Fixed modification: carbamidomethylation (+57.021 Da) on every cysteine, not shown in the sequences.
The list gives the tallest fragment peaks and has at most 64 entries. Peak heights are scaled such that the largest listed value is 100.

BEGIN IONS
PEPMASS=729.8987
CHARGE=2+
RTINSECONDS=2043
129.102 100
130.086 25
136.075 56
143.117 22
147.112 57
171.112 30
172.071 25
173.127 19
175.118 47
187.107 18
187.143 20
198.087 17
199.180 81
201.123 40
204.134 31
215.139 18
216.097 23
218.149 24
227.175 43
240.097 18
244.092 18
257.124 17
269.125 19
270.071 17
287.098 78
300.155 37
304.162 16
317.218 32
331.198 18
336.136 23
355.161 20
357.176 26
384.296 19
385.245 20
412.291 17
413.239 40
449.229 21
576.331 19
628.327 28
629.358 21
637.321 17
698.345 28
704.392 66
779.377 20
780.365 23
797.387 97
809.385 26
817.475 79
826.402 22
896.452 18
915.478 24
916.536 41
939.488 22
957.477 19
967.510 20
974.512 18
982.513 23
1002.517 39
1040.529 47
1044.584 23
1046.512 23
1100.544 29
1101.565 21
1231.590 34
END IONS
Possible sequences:
- ASQQQVLGAATSVAK (99%)
Matched intensity: 26%
Bond coverage: 7 of 14
Neutral mass: 1457.783 Da
Peptide ends: one end was not made by the enzyme
Order taken from the database: A1-Q5, G8-A9, A10-S12
Marked peaks: y1 at 147.112, y2 at 218.149, y3 at 317.218, y6 at 576.331, y8 at 704.392, y9 at 817.475, y10 at 916.536, y1-H2O at 129.102, y1-NH3 at 130.086, y2-NH3 at 201.123, y7-H2O at 629.358, b3-H2O at 269.125

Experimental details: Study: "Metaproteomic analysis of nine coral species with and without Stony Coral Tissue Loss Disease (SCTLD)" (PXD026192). Recorded for this sample: organism: Meandrina meandrites; material: coral nubbin (tissue with skeleton). Digested with trypsin. Run on Orbitrap Fusion Lumos.